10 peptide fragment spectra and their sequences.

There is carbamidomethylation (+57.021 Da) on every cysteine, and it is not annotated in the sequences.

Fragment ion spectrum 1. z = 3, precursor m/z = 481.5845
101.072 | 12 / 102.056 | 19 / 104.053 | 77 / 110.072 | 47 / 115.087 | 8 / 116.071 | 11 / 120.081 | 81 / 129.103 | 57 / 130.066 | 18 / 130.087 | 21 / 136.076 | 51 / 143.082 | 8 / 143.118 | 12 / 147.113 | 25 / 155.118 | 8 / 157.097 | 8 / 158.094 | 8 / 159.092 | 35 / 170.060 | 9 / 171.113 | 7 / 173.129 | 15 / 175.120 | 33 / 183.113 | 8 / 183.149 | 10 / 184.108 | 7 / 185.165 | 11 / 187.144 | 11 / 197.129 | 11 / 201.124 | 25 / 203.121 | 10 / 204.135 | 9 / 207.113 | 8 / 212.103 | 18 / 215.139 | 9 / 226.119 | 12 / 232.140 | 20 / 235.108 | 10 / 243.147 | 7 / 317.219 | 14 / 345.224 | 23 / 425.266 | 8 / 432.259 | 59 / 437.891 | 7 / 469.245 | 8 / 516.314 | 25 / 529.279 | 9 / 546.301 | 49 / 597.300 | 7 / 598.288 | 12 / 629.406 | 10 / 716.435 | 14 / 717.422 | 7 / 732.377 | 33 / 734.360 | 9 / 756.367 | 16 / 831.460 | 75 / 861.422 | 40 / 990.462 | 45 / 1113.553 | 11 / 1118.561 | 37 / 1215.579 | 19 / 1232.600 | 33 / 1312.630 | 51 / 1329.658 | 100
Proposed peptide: LPNKEEWNSLGR (99%)
Theoretical neutral mass: 1441.7314 Da
Explained intensity: 50%
Backbone bonds with an ion: 11 of 11
Stretches of unproven order: none
Assignments: 102.056 is immonium E, 143.118 is internal LG-CO, 158.094 is y1-NH3+, 159.092 is immonium W, 171.113 is internal LG, 173.129 is internal SL-CO, 175.120 is y1+, 183.113 is internal SL-H2O, 183.149 is a2+, 184.108 is internal PN-CO, 201.124 is internal SL, 212.103 is internal PN, 232.140 is y2+, 243.147 is internal NK, 345.224 is y3+, 432.259 is y4+, 529.279 is y5-NH3+, 546.301 is y5+, 597.300 is b10-H2O++, 598.288 is internal PNKEE, 732.377 is y6+, 861.422 is y7+, 990.462 is y8+, 1118.561 is y9+, 1215.579 is y10-NH3+, 1232.600 is y10+, 1312.630 is y11-NH3+, 1329.658 is y11+

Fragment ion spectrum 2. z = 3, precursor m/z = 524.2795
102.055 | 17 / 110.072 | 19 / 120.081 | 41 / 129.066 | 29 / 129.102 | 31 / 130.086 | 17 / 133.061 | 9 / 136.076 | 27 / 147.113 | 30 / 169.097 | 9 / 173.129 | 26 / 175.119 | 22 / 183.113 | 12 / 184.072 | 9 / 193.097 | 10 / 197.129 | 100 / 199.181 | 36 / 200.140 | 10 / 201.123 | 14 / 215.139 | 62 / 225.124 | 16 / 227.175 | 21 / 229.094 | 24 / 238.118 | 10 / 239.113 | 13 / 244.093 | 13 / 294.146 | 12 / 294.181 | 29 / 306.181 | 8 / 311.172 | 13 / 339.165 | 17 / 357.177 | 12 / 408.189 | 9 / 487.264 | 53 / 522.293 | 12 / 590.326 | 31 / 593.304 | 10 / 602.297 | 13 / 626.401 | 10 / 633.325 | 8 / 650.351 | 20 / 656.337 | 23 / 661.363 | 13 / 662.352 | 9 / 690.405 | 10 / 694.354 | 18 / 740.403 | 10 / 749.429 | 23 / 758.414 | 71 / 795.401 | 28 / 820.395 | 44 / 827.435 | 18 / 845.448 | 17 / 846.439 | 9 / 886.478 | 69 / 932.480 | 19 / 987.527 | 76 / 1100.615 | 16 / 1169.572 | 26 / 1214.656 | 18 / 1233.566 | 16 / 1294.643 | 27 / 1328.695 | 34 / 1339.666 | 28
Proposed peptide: EINNITHVQEVFK (99%)
Theoretical neutral mass: 1569.8151 Da
Explained intensity: 47%
Backbone bonds with an ion: 10 of 12
Stretches of unproven order: E1-I2, H7-V8
Assignments: 102.055 is a1+, 110.072 is immonium H, 120.081 is immonium F, 129.102 is y1-H2O+, 130.086 is y1-NH3+, 147.113 is y1+, 197.129 is y3++, 215.139 is a2+, 225.124 is b2-H2O+, 229.094 is internal NN, 239.113 is internal TH, 294.181 is y2+, 339.165 is b3-H2O+, 357.177 is b3+, 522.293 is y4+, 633.325 is y5-NH3+, 650.351 is y5+, 656.337 is y11-NH3++, 886.478 is y7+, 987.527 is y8+, 1100.615 is y9+, 1214.656 is y10+, 1328.695 is y11+

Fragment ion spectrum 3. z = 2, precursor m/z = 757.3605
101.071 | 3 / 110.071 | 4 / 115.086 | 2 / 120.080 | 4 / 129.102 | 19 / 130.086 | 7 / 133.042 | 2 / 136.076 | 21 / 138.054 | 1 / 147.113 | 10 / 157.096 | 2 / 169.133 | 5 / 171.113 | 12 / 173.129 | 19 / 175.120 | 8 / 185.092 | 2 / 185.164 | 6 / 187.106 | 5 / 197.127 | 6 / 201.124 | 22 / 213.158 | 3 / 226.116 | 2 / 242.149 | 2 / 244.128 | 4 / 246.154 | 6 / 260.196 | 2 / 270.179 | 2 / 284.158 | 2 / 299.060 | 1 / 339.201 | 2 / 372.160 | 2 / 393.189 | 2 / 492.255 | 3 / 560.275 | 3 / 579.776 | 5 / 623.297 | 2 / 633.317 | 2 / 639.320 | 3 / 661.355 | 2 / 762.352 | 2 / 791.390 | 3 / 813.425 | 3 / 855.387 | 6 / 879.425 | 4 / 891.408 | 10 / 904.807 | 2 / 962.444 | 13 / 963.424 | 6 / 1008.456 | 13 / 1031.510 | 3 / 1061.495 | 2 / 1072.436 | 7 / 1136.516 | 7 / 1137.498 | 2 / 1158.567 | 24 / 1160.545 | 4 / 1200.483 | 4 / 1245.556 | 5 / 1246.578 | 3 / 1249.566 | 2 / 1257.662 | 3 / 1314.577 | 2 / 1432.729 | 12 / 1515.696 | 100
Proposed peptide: TVLGAGCSEFVM(ox)AR (99%)
Theoretical neutral mass: 1512.7065 Da
Explained intensity: 19%
Backbone bonds with an ion: 9 of 13
Stretches of unproven order: T1-V2, G4-A5, G6-C7, S8-E9
Assignments: 120.080 is immonium F, 133.042 is immonium C(cam), 173.129 is a2+, 175.120 is y1+, 201.124 is b2+, 246.154 is y2+, 393.189 is y3+, 492.255 is y4+, 639.320 is y5+, 855.387 is y7+, 1072.436 is y9+, 1200.483 is y11+

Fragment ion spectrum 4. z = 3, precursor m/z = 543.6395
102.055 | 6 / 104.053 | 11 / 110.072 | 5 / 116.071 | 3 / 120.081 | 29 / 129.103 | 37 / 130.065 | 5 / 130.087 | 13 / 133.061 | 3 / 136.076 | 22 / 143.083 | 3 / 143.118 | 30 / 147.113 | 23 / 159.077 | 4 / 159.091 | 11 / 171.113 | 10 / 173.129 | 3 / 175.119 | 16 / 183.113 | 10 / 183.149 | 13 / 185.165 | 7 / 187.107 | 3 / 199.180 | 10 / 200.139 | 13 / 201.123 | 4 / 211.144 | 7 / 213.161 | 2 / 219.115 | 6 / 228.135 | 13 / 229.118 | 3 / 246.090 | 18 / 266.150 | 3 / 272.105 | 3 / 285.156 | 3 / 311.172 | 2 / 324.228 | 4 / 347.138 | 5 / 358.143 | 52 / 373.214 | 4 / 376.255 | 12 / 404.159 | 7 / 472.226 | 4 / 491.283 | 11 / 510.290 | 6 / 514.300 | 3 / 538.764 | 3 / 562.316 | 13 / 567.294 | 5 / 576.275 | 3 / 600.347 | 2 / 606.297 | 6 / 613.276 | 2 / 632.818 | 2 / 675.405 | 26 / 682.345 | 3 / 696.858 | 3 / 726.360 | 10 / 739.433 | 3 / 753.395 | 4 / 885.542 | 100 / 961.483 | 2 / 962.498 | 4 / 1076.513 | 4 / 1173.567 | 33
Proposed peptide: GGLGTMNIPILADKTK (99%)
Theoretical neutral mass: 1627.8967 Da
Explained intensity: 45%
Backbone bonds with an ion: 8 of 15
Stretches of unproven order: G1-L3, T5-I8, P9-I10, K14-T15
Assignments: 104.053 is immonium M, 116.071 is y2-NH3++, 129.103 is y1-H2O+, 130.087 is y1-NH3+, 147.113 is y1+, 200.139 is a3+, 228.135 is b3+, 285.156 is b4+, 324.228 is internal IPI, 347.138 is internal TMN, 376.255 is y3+, 404.159 is internal GTMN, 491.283 is y4+, 510.290 is internal PILAD, 562.316 is y5+, 613.276 is b7-H2O+, 675.405 is y6+, 726.360 is b8-H2O+, 885.542 is y8+

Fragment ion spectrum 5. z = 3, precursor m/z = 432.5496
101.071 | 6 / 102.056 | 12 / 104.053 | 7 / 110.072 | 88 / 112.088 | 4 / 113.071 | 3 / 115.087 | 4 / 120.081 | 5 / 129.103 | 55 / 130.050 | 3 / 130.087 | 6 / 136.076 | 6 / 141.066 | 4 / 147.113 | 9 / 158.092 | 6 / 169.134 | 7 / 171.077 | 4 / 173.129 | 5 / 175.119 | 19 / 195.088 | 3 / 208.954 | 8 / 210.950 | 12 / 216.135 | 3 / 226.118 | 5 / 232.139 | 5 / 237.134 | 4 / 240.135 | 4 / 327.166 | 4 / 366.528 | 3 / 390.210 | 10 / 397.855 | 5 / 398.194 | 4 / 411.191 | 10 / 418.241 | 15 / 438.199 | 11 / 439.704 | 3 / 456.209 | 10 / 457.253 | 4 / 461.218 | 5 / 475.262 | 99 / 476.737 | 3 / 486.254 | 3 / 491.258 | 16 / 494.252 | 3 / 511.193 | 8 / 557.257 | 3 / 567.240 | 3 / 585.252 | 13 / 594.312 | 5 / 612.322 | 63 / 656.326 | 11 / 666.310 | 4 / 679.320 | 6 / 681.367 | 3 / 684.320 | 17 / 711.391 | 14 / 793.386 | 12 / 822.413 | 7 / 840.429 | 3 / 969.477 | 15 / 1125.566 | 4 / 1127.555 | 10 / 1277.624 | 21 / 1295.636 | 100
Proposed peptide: (pyro)-QSKEEVHGSVGR (99%)
Theoretical neutral mass: 1294.6266 Da
Explained intensity: 68%
Backbone bonds with an ion: 9 of 11
Stretches of unproven order: Q1-S2, S9-V10
Assignments: 101.071 is immonium Q, 102.056 is immonium E, 110.072 is immonium H, 112.088 is immonium R-NH3, 158.092 is y1-NH3+, 171.077 is a2+, 175.119 is y1+, 195.088 is internal HG, 216.135 is internal SK, 232.139 is y2+, 237.134 is internal VH, 327.166 is b3+, 366.528 is y10+++, 411.191 is b7++, 418.241 is y4+, 438.199 is b4-H2O+, 439.704 is b8++, 456.209 is b4+, 457.253 is y5-H2O+, 475.262 is y5+, 486.254 is internal KEEV, 557.257 is a5+, 567.240 is b5-H2O+, 585.252 is b5+, 594.312 is y6-H2O+, 612.322 is y6+, 656.326 is a6+, 666.310 is b6-H2O+, 684.320 is b6+, 711.391 is y7+, 840.429 is y8+, 969.477 is y9+, 1295.636 is precursor+

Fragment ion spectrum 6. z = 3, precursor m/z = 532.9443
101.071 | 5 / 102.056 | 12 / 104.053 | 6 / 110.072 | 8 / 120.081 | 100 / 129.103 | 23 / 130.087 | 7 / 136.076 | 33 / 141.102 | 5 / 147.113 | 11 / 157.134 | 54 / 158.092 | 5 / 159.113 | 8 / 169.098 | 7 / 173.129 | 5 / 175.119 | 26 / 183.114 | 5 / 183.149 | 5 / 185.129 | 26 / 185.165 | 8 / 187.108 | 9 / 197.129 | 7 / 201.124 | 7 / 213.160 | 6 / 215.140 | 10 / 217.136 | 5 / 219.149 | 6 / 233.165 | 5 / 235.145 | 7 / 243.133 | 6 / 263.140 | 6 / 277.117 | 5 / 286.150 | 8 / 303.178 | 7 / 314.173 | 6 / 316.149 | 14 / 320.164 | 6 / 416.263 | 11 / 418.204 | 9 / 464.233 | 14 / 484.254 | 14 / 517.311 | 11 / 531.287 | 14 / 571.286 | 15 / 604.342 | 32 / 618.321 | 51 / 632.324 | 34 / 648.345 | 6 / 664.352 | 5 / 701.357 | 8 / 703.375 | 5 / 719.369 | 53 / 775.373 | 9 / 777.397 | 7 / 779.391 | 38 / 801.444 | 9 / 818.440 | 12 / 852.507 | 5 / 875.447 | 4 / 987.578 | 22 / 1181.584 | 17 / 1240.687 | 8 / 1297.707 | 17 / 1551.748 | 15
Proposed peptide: KGFMPAFVDSTLQR (99%)
Theoretical neutral mass: 1595.8130 Da
Explained intensity: 43%
Backbone bonds with an ion: 9 of 13
Stretches of unproven order: K1-M4, P5-A6
Assignments: 101.071 is immonium Q, 104.053 is immonium M, 120.081 is immonium F, 158.092 is y1-NH3+, 169.098 is b2-NH3+, 175.119 is y1+, 197.129 is internal TL-H2O, 215.140 is internal TL, 286.150 is y2-NH3+, 303.178 is y2+, 416.263 is y3+, 464.233 is b4+, 517.311 is y4+, 604.342 is y5+, 632.324 is b6+, 701.357 is y6-H2O+, 719.369 is y6+, 779.391 is b7+, 818.440 is y7+

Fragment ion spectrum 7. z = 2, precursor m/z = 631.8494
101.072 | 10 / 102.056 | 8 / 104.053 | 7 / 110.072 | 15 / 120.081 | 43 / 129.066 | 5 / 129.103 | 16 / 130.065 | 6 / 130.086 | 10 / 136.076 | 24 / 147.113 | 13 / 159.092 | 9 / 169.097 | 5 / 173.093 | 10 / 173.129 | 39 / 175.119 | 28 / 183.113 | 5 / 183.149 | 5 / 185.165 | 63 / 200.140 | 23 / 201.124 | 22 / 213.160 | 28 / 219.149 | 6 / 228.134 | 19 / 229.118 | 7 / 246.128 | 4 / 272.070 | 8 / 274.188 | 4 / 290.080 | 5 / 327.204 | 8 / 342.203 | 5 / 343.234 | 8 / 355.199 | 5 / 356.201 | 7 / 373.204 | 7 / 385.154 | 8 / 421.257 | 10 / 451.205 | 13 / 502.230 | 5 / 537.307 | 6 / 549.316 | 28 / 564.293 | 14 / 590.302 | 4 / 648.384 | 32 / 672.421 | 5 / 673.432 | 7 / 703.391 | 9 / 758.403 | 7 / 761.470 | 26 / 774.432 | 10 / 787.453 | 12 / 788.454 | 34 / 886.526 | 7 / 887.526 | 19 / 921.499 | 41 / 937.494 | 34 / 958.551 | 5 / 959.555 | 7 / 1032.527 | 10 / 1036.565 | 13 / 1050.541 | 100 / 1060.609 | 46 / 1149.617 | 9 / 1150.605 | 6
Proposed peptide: IVECLVQFVR (99%)
Theoretical neutral mass: 1261.6853 Da
Explained intensity: 53%
Backbone bonds with an ion: 9 of 9
Stretches of unproven order: none
Assignments: 101.072 is immonium Q, 102.056 is immonium E, 120.081 is immonium F, 175.119 is y1+, 185.165 is a2+, 200.140 is internal VQ-CO, 201.124 is internal VE-CO, 213.160 is b2+, 228.134 is internal VQ, 229.118 is internal VE, 272.070 is internal EC-H2O, 274.188 is y2+, 290.080 is internal EC, 342.203 is b3+, 421.257 is y3+, 502.230 is b4+, 549.316 is y4+, 648.384 is y5+, 761.470 is y6+, 921.499 is y7+, 1032.527 is y8-H2O+, 1050.541 is y8+, 1149.617 is y9+

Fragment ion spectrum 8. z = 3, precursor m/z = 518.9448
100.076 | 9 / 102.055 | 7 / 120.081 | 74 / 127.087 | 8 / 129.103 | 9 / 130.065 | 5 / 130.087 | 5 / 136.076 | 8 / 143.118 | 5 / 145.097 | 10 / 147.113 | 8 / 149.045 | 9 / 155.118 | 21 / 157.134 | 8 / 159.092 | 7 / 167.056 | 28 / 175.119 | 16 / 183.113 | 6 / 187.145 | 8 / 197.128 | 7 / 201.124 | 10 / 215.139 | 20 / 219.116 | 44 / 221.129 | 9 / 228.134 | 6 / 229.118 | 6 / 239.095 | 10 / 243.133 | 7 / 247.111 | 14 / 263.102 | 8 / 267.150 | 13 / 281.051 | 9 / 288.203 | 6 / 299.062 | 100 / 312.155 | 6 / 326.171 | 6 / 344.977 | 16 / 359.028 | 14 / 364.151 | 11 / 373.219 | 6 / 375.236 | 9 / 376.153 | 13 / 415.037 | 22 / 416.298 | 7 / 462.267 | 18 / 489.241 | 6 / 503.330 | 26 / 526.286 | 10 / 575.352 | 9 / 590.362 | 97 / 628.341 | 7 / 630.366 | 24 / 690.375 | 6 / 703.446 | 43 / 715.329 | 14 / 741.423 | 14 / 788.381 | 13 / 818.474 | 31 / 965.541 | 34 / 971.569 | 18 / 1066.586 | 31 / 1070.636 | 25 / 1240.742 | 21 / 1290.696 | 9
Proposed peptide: M(ox)VELTFDLSSLRK (99%)
Theoretical neutral mass: 1553.8123 Da
Explained intensity: 52%
Backbone bonds with an ion: 10 of 12
Stretches of unproven order: M1-V2, L11-R12
Assignments: 102.055 is immonium E, 120.081 is immonium F, 129.103 is y1-H2O+, 130.087 is y1-NH3+, 147.113 is y1+, 183.113 is b2-CH4SO+, 187.145 is internal LT-CO, 197.128 is internal LT-H2O, 201.124 is internal LS, 215.139 is internal LT, 219.116 is a2+, 229.118 is internal VE, 243.133 is internal EL, 247.111 is b2+, 263.102 is internal FD, 312.155 is b3-CH4SO+, 364.151 is internal TFD, 376.153 is b3+, 416.298 is y3+, 489.241 is b4+, 503.330 is y4+, 526.286 is b5-CH4SO+, 590.362 is y5+, 703.446 is y6+, 788.381 is b7-CH4SO+, 818.474 is y7+, 965.541 is y8+, 1066.586 is y9+, 1290.696 is y11-H2O+

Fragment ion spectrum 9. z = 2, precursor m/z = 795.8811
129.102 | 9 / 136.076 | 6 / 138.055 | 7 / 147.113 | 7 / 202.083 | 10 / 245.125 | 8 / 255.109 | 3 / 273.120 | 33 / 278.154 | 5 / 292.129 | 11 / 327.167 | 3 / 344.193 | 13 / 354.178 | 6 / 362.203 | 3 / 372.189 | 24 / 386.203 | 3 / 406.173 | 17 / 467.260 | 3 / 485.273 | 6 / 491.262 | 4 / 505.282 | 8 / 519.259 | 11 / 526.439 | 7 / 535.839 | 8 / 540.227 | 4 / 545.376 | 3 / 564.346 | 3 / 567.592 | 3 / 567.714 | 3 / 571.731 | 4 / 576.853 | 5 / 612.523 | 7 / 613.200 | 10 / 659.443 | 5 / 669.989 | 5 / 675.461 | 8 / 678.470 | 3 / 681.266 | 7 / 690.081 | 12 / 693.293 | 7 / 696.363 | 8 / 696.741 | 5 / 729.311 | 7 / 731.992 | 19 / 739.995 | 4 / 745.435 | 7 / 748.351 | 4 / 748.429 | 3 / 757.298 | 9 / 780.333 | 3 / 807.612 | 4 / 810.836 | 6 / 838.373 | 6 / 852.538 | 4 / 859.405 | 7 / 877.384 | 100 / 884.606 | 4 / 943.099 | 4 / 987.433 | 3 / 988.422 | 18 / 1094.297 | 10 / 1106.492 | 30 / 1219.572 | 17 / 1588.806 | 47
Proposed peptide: SGGAVLTQPSGGGCGTGK (99%)
Theoretical neutral mass: 1589.7468 Da
Explained intensity: 50%
Backbone bonds with an ion: 9 of 17
Stretches of unproven order: S1-G3, T7-Q8, G11-C14, G15-G17
Assignments: 129.102 is y1-H2O+, 147.113 is y1+, 202.083 is b3+, 245.125 is a4+, 255.109 is b4-H2O+, 273.120 is b4+, 327.167 is internal TQP, 344.193 is y4-H2O+, 354.178 is b5-H2O+, 362.203 is y4+, 372.189 is b5+, 467.260 is b6-H2O+, 485.273 is b6+, 693.293 is y8+, 696.363 is b8-H2O+, 780.333 is y9+, 877.384 is y10+, 987.433 is y11-H2O+, 988.422 is y11-NH3+, 1106.492 is y12+, 1219.572 is y13+

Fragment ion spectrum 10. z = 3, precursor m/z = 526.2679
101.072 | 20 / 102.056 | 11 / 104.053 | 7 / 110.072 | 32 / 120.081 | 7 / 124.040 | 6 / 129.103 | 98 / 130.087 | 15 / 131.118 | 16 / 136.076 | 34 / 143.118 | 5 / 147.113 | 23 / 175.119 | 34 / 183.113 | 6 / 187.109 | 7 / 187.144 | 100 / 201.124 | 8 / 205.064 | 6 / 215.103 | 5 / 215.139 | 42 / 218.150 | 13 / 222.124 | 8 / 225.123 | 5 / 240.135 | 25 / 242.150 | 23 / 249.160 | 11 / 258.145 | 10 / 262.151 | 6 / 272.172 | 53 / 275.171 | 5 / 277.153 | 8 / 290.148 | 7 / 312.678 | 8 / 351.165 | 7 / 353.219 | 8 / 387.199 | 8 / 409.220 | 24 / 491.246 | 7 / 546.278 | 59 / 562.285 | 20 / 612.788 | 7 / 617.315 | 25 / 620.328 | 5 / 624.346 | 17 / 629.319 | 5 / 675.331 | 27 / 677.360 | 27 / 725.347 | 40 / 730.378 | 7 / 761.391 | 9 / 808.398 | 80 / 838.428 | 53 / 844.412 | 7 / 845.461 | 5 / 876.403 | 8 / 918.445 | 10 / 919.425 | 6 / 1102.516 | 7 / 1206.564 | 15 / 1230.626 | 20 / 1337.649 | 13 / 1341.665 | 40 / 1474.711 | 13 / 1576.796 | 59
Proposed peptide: (pyro)-QKLEEYKAEQEAK (90%)
Theoretical neutral mass: 1575.7781 Da
Explained intensity: 29%
Backbone bonds with an ion: 5 of 12
Stretches of unproven order: Q1-K2, E4-K7, A8-E11
Assignments: 101.072 is immonium Q, 102.056 is immonium E, 129.103 is y1-H2O+, 130.087 is y1-NH3+, 136.076 is immonium Y, 147.113 is y1+, 201.124 is y2-NH3+, 218.150 is y2+, 222.124 is b2-H2O+, 240.135 is b2+, 353.219 is b3+, 612.788 is y10++, 675.331 is y6+, 1206.564 is y10-H2O+, 1337.649 is y11+, 1576.796 is precursor+

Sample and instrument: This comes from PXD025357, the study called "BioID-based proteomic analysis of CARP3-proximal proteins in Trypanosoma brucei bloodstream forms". Organism of origin: Trypanosoma brucei. Proteins were proteolysed with trypsin. MS instrument: Q Exactive. Peaks come from MaxQuant's processed lists, in which most multiply charged fragments are given as 1+.